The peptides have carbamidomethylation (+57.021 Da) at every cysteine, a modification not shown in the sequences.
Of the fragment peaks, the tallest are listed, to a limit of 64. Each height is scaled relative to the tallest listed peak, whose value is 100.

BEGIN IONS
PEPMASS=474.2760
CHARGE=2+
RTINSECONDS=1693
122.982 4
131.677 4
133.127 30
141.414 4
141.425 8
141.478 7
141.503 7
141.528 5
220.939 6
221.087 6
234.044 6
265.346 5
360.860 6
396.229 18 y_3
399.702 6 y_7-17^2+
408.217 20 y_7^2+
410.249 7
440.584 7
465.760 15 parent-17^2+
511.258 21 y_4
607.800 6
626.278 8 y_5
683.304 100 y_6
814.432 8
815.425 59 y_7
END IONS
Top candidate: K[+4.0251]K[+4.0251]GDDQSR[+6.0201]
Match probability: 99%
Mods: a SILAC label on K1, a SILAC label on K2 and a heavy SILAC label on R8 | Elemental formula: C30[13C]6H56[2H]8N14O15 | Precursor mass error: -0.5 ppm | Explained intensity: 66% | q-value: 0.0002 | From protein: T-complex protein 1 subunit gamma (CCT3, P49368) | Location: 528-535 | Organism: Homo sapiens | Precursor neutral mass: 946.537 Da | Order not fixed by the main ion series: Q6-R8

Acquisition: The sample was obtained from Homo sapiens. The enzyme used for digestion was trypsin. Recorded with HCD fragmentation (instrument: Orbitrap Fusion).